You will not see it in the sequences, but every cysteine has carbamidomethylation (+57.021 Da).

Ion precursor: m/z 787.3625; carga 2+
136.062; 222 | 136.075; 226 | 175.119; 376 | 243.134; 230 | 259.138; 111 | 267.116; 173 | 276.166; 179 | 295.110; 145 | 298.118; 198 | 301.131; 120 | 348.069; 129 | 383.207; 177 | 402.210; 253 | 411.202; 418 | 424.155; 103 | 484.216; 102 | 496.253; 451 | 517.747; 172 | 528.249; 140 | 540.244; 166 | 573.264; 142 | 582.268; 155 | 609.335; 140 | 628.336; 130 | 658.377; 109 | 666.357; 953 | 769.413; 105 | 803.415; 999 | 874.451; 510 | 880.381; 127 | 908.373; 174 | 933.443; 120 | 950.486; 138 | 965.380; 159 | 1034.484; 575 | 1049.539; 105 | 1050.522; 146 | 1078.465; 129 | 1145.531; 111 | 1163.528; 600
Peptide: [Glu->pyro-Glu]-EWIECAHGIGYTR
Match confidence: 0.75
Neutral mass: 1572.710 Da
Assignments: 803.415 is y7; 666.357 is y6; 1163.528 is y10; 1034.484 is y9; 874.451 is y8; 496.253 is y4; 411.202 is b3; 175.119 is y1; 402.210 is y7²⁺; 243.134 is int(IE); 136.075 is immonium Y; 298.118 is b2; 276.166 is y2; 383.207 is a3; 908.373 is b7; 517.747 is y9²⁺; 540.244 is b4; 582.268 is y10²⁺; 573.264 is y10-H2O²⁺; 609.335 is y5; 1078.465 is b9; 880.381 is a7; 259.138 is y2-NH3

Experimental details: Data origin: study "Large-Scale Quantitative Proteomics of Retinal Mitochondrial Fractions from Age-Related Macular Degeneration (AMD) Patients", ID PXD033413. The sample originates from Homo sapiens. Conditions of this sample: material: retinal pigment epithelium, organelle-enriched fraction; clinical group: no AMD (Minnesota Grading System stage 1). The proteins were cleaved with trypsin. Mass spectrometer used: Orbitrap Fusion Lumos.